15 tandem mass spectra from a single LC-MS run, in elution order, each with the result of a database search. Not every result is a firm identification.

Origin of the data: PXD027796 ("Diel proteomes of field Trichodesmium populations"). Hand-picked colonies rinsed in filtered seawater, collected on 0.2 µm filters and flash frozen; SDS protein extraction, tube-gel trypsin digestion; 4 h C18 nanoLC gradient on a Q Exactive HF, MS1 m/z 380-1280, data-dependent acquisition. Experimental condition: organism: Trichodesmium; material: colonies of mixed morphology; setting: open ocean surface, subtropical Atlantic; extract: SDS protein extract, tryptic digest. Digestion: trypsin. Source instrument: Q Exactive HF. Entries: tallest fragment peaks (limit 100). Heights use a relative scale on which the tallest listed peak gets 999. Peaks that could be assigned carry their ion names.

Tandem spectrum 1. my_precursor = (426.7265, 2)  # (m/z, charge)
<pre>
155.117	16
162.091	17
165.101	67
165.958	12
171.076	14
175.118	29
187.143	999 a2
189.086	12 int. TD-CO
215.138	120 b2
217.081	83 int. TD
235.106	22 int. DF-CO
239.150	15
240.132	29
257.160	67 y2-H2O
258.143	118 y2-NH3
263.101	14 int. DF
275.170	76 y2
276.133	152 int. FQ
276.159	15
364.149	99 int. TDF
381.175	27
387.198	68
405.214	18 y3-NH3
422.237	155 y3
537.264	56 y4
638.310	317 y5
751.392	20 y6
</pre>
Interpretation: TLTDFQK [0.90]

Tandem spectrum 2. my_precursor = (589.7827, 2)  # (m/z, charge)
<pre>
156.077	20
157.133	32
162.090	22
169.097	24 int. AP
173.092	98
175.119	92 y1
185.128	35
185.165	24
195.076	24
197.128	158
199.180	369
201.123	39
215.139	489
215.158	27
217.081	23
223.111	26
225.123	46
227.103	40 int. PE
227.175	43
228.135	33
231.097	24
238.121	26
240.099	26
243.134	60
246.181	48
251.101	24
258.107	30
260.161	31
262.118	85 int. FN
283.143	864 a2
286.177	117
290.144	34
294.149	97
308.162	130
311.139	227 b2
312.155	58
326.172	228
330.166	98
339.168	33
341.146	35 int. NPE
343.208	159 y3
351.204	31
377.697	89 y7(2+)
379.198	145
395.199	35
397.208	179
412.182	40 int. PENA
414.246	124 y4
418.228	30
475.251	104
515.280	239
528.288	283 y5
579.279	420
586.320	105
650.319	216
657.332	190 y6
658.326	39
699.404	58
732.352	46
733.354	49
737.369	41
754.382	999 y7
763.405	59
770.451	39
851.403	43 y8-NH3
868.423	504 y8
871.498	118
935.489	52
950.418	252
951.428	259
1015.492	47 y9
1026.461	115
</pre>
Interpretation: YFNPENAPAR [0.99]

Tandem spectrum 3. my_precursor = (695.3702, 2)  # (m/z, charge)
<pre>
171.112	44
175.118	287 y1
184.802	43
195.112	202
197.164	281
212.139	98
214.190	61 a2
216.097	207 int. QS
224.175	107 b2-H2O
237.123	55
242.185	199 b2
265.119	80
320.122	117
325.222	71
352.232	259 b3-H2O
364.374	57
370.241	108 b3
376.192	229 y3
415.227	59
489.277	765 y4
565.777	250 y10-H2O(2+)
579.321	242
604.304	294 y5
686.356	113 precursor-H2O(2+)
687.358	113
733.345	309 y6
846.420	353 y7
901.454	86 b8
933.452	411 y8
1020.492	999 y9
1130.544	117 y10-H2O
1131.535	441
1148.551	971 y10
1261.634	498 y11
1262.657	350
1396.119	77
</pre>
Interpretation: KIQSSLEDISNR [0.99]

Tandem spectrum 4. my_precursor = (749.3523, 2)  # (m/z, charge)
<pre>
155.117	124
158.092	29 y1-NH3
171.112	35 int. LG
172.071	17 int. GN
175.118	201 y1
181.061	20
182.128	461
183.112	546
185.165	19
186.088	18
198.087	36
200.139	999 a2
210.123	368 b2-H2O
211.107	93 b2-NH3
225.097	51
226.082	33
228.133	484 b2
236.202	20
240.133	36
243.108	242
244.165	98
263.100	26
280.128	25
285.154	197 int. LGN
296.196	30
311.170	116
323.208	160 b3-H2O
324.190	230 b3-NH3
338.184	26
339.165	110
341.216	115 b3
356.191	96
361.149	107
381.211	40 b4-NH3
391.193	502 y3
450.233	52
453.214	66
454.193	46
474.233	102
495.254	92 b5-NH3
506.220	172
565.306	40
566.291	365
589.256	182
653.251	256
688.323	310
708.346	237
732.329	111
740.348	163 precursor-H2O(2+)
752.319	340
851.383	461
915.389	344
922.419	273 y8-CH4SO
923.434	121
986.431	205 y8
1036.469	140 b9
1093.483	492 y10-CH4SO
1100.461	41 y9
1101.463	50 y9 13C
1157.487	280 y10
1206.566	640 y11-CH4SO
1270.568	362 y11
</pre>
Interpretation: QVLGNDYVM(+15.99)ASER [0.98]

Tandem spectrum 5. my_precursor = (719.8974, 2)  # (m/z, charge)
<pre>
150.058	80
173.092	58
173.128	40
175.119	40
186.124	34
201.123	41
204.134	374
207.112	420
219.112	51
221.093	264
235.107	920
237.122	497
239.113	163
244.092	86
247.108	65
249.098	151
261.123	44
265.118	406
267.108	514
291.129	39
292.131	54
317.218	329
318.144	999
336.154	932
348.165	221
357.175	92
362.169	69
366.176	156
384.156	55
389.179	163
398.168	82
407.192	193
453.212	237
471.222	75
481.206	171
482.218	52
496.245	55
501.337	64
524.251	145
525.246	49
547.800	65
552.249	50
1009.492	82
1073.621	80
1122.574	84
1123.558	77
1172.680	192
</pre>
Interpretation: no confident match

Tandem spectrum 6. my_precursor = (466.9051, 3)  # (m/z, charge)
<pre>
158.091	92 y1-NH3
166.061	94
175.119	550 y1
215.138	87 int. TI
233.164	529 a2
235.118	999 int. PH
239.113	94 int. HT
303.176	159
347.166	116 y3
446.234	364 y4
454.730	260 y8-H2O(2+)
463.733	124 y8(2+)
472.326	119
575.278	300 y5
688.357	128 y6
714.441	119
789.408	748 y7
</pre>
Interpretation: FIDPHTIEVGDR [0.99]

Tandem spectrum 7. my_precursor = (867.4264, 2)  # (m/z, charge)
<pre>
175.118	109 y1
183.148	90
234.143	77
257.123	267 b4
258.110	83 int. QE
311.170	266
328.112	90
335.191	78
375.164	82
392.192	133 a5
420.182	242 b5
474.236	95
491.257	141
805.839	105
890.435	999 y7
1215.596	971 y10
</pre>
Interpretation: AGGAYVPLDPTYPQER [0.90]

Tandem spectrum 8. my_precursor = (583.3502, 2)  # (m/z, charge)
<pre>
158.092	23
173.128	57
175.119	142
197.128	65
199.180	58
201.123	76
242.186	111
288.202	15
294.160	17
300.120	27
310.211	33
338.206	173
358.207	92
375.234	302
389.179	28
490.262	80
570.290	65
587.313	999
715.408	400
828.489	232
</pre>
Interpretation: unknown

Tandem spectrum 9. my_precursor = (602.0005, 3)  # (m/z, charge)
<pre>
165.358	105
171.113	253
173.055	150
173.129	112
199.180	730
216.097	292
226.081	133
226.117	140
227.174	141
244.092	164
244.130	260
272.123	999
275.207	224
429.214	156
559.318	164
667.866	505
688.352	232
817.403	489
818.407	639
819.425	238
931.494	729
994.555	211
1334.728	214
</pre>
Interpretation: no peptide assigned

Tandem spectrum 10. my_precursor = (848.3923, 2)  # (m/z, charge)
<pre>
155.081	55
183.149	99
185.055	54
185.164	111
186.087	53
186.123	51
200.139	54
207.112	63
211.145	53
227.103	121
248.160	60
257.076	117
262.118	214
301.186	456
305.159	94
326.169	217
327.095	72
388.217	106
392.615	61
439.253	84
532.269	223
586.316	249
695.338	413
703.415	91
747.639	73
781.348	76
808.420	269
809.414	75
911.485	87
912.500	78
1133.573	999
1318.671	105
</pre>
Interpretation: no peptide assigned

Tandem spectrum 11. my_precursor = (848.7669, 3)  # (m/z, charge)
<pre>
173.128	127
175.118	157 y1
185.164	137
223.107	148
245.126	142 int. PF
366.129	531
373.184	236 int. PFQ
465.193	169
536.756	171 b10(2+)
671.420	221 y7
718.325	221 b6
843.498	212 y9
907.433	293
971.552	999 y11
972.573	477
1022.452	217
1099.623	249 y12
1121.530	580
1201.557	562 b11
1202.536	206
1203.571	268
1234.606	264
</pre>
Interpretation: IESHNHPSAVEPFQGAATGVGGILR [0.90]

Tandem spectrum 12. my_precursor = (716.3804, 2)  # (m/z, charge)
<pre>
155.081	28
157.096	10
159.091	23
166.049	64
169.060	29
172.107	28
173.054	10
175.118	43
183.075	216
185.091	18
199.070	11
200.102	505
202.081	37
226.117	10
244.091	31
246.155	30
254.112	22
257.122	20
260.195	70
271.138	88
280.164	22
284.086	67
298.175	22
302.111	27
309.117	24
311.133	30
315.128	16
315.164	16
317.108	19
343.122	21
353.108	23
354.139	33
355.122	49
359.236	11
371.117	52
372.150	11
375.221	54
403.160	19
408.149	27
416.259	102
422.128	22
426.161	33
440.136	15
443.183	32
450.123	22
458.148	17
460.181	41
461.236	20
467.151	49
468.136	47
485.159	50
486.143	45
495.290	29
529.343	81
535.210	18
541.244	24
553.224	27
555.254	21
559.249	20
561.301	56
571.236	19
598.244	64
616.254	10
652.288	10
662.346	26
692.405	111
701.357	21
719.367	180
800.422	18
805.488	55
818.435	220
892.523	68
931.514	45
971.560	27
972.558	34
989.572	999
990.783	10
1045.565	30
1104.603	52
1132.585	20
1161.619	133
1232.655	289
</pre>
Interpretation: no confident match

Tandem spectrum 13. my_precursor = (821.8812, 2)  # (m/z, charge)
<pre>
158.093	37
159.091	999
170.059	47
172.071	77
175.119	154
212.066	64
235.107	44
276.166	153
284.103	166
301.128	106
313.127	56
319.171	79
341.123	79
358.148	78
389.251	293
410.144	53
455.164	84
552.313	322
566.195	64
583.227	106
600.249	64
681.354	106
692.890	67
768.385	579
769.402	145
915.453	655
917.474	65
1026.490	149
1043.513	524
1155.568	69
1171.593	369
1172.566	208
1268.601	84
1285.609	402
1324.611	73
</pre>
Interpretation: unidentified

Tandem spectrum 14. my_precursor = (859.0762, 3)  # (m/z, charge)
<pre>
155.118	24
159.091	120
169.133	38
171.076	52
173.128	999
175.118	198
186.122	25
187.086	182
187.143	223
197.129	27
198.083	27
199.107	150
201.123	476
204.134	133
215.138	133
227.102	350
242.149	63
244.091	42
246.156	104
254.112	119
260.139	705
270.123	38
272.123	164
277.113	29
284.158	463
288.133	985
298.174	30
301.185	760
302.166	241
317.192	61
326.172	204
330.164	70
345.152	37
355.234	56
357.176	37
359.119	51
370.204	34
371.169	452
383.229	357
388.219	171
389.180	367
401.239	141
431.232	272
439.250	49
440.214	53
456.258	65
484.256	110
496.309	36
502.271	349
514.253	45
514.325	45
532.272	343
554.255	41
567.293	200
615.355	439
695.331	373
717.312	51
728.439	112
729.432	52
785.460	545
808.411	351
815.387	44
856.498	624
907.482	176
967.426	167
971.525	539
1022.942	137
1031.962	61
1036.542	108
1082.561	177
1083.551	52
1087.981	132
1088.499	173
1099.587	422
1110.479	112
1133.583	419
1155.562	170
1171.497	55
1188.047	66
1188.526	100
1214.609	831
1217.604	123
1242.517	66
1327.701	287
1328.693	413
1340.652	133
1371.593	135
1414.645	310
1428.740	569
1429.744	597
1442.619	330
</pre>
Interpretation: unassigned

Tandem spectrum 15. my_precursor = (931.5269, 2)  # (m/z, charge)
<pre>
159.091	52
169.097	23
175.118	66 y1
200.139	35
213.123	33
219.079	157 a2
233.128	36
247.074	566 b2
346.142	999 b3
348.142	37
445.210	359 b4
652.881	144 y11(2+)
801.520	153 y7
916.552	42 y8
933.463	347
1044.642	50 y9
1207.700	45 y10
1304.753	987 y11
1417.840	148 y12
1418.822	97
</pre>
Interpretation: DMVVIPYKDSLLLLSR [0.99]